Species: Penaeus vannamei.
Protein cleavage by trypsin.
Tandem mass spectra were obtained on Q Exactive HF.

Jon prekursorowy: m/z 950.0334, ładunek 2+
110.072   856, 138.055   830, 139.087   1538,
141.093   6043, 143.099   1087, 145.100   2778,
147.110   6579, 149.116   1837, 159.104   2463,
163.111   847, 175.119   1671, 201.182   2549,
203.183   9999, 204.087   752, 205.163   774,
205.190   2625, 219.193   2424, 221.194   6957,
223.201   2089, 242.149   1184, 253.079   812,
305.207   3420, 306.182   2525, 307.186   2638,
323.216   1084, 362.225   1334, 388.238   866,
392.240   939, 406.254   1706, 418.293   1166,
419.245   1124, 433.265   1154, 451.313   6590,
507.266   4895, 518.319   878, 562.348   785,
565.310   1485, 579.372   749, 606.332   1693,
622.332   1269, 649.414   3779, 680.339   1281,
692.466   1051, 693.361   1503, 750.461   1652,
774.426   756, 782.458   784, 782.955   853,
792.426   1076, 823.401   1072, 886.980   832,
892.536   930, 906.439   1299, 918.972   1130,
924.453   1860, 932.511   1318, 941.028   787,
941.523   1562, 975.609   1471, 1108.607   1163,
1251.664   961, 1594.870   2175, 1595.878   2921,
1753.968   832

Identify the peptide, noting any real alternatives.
{"(+304.21)-TSEGGSTPSVLQK(+304.21)": "99%"}

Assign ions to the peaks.
406.25: b1 | 451.31: y1 | 562.35: y2-NH3 | 579.37: y2 | 622.33: b3 | 692.47: y3 | 823.40: b6 | 906.44: b7-H2O | 924.45: b7 | 941.03: prec-H2O++ | 941.52: prec-NH3++ | 975.61: y6